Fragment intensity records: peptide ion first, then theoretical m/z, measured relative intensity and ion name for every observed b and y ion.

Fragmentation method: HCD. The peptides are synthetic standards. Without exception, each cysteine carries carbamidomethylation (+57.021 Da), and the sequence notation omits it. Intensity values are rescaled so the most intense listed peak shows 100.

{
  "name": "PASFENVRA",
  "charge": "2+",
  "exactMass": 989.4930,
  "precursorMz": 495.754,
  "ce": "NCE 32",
  "msms": [[169.10, 34, "b2"], [246.16, 4, "y2"], [256.13, 33, "b3"], [345.22, 4, "y3"], [368.19, 6, "y6 2+"], [403.20, 3, "b4"], [451.23, 2, "b8 2+"], [459.27, 24, "y4"], [588.31, 55, "y5"], [735.38, 100, "y6"], [822.41, 59, "y7"], [893.45, 42, "y8"]]
}

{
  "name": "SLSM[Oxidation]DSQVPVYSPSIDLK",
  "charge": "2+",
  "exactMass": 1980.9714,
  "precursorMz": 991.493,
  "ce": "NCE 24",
  "msms": [[147.11, 2, "y1"], [260.20, 2, "y2"], [375.22, 4, "y3"], [435.19, 1, "b4"], [550.22, 4, "b5"], [637.25, 1, "b6"], [672.39, 14, "y6"], [759.42, 15, "y7"], [765.31, 6, "b7"], [864.38, 30, "b8"], [891.43, 3, "y16 2+"], [922.49, 10, "y8"], [1060.50, 3, "b10"], [1118.61, 100, "y10"], [1217.68, 11, "y11"], [1223.56, 4, "b11"], [1310.59, 3, "b12"], [1345.74, 3, "y12"], [1432.77, 3, "y13"], [1547.80, 2, "y14"]]
}

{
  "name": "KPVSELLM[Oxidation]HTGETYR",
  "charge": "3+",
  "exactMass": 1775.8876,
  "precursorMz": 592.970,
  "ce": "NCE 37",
  "msms": [[175.12, 24, "y1"], [226.15, 17, "b2"], [325.22, 9, "b3"], [338.18, 9, "y2"], [432.20, 21, "y7 2+"], [439.23, 20, "y3"], [505.72, 10, "y8 2+"], [526.28, 29, "b9 2+"], [541.30, 10, "b5"], [568.27, 13, "y4"], [618.81, 13, "y10 2+"], [625.29, 86, "y5"], [654.38, 18, "b6"], [683.33, 7, "y11 2+"], [726.34, 100, "y6"], [726.84, 28, "y12 2+"], [767.47, 17, "b7"], [776.38, 13, "y13 2+"], [824.90, 19, "y14 2+"], [863.40, 82, "y7"], [914.50, 8, "b8"], [1010.44, 20, "y8"], [1123.52, 7, "y9"], [1236.60, 5, "y10"], [1452.68, 5, "y12"]]
}

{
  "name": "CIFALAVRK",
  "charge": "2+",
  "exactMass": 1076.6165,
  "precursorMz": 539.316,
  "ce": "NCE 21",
  "msms": [[147.11, 9, "y1"], [274.12, 56, "b2"], [303.21, 3, "y2"], [402.28, 4, "y3"], [402.76, 12, "y7 2+"], [421.19, 18, "b3"], [466.26, 11, "b8 2+"], [473.32, 27, "y4"], [492.23, 15, "b4"], [586.40, 20, "y5"], [605.31, 4, "b5"], [657.44, 25, "y6"], [804.51, 100, "y7"], [931.52, 8, "b8"]]
}

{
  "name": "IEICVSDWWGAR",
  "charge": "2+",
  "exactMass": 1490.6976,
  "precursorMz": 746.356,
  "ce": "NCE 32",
  "msms": [[175.12, 8, "y1"], [243.13, 93, "b2"], [246.16, 2, "y2"], [303.18, 15, "y3"], [356.22, 10, "b3"], [489.26, 16, "y4"], [516.25, 4, "b4"], [568.75, 5, "y9 2+"], [615.32, 1, "b5"], [675.34, 52, "y5"], [790.36, 17, "y6"], [877.40, 100, "y7"], [976.46, 68, "y8"], [1136.49, 85, "y9"], [1249.58, 47, "y10"], [1378.62, 10, "y11"]]
}

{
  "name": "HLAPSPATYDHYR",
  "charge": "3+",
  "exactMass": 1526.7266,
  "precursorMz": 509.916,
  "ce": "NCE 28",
  "msms": [[175.12, 6, "y1"], [238.12, 10, "y3 2+"], [251.15, 51, "b2"], [295.64, 4, "y4 2+"], [302.17, 14, "b6 2+"], [322.19, 26, "b3"], [337.68, 12, "b7 2+"], [338.18, 13, "y2"], [377.17, 14, "y5 2+"], [388.21, 8, "b8 2+"], [427.69, 20, "y6 2+"], [463.21, 3, "y7 2+"], [475.24, 34, "y3"], [506.27, 100, "b5"], [511.74, 62, "y8 2+"], [555.25, 6, "y9 2+"], [590.27, 36, "y4"], [595.78, 4, "b11 2+"], [603.78, 35, "y10 2+"], [639.30, 39, "y11 2+"], [674.36, 16, "b7"], [695.84, 3, "y12 2+"], [753.33, 39, "y5"], [775.41, 6, "b8"], [854.38, 60, "y6"], [925.42, 27, "y7"], [1022.47, 13, "y8"], [1053.50, 2, "b10"], [1109.50, 3, "y9"], [1206.55, 2, "y10"]]
}

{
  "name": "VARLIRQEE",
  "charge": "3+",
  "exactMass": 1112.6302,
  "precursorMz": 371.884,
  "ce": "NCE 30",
  "msms": [[148.06, 8, "y1"], [171.11, 2, "b2"], [327.21, 3, "b3"], [355.25, 11, "b6 2+"], [419.27, 10, "b7 2+"], [440.30, 2, "b4"], [472.27, 7, "y7 2+"], [483.80, 22, "b8 2+"], [507.79, 100, "y8 2+"], [561.26, 6, "y4"], [674.35, 2, "y5"], [787.43, 3, "y6"]]
}